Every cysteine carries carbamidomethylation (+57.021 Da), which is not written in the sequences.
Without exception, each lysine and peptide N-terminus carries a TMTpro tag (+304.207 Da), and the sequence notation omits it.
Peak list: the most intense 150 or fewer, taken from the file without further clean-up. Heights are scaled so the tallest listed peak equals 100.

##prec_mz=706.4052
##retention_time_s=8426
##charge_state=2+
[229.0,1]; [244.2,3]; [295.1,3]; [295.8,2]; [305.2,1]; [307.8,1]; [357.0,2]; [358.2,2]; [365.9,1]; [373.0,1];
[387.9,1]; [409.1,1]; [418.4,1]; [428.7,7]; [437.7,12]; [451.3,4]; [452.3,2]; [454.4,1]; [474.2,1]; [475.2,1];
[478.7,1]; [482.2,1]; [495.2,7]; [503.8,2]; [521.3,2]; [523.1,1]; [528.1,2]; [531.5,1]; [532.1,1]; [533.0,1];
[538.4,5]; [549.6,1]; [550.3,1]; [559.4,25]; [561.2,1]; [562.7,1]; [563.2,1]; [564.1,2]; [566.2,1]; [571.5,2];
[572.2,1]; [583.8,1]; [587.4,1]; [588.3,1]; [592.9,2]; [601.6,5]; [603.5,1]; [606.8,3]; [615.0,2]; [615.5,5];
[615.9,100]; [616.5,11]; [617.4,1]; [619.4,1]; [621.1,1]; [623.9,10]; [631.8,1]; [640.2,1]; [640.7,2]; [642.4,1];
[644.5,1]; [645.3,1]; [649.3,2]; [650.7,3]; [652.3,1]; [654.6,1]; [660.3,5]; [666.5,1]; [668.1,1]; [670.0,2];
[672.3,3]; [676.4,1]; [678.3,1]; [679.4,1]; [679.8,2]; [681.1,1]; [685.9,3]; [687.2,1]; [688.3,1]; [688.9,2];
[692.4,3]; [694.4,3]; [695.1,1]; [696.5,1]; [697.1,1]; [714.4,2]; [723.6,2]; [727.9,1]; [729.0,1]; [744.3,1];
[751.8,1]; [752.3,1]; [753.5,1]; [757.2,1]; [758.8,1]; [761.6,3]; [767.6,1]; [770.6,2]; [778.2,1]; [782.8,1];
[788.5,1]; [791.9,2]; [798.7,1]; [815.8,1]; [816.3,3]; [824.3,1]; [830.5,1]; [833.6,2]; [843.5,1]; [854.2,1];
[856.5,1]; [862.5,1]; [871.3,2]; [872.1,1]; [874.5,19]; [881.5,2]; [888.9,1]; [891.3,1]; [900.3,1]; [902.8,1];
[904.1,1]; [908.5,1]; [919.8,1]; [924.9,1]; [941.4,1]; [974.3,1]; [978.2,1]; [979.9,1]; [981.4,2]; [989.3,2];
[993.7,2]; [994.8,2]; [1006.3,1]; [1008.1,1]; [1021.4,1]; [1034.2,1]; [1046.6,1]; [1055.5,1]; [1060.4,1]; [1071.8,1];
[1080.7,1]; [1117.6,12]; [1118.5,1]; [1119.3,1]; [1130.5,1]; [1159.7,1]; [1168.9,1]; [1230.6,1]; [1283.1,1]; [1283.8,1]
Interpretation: LLETIDQLY (highly likely)
Modified residues: only the fixed ones; Elemental formula: C59[13C]7H107N11[15N]2O20; Calculated monoisotopic mass: 1410.7931 Da; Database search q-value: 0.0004; Source protein: Alpha-actinin-1 (Actn1, Q7TPR4); Organism: Mus musculus; Observed mass: 1410.796 Da
Explained peaks: [(295.1, "y2"), (660.3, "b3"), (761.6, "b4"), (874.5, "b5"), (1117.6, "b7"), (1118.5, "b7 M+1")]

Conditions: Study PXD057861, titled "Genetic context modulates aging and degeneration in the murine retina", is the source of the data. Origin (species): Mus musculus. Sample details: material: retina; mixed conditions: nine mouse strains at 4, 12 and 18 months, both sexes, plus pooled carrier channel. Digestion: trypsin. The instrument was Orbitrap Eclipse, and the fragmentation method was CID. Fragments were measured at unit resolution, so match them within 0.5 m/z.